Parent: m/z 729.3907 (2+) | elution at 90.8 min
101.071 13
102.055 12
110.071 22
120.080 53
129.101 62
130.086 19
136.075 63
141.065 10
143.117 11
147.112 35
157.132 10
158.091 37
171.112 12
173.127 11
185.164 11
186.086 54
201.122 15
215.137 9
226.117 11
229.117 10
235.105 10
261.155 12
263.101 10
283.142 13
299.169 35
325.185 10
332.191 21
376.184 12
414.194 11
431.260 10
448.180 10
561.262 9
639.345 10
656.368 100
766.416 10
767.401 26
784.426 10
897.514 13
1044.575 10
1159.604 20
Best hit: NAIDFLQPGAVANK, 0.99
Modified residues: none; Elemental formula: C65H104N18O20; Explained intensity: 78%; Bond coverage: 10 of 13; Residues the ladder does not order: N1-A2, P8-A10
What each peak is: 101.071 is imm Q | 120.080 is imm F | 129.101 is y1-H2O+ | 130.086 is y1-NH3+ | 143.117 is internal AV-CO | 147.112 is y1+ | 158.091 is a2+ | 171.112 is internal AV | 186.086 is b2+ | 201.122 is internal ID-CO | 226.117 is internal QP | 229.117 is internal ID | 235.105 is internal DF-CO | 261.155 is y2+ | 263.101 is internal DF | 299.169 is b3+ | 325.185 is internal PGAV | 332.191 is y3+ | 376.184 is internal IDF | 414.194 is b4+ | 431.260 is y4+ | 561.262 is b5+ | 639.345 is y7-NH3+ | 656.368 is y7+ | 767.401 is y8-NH3+ | 784.426 is y8+ | 897.514 is y9+ | 1044.575 is y10+ | 1159.604 is y11+

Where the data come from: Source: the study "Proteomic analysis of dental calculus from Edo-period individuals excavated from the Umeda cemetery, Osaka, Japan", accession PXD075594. Experimental condition: organism: Homo sapiens; material: dental calculus (archaeological). Proteolysis: trypsin. Mass spectrometer: Q Exactive Plus. Fragmentation method: HCD.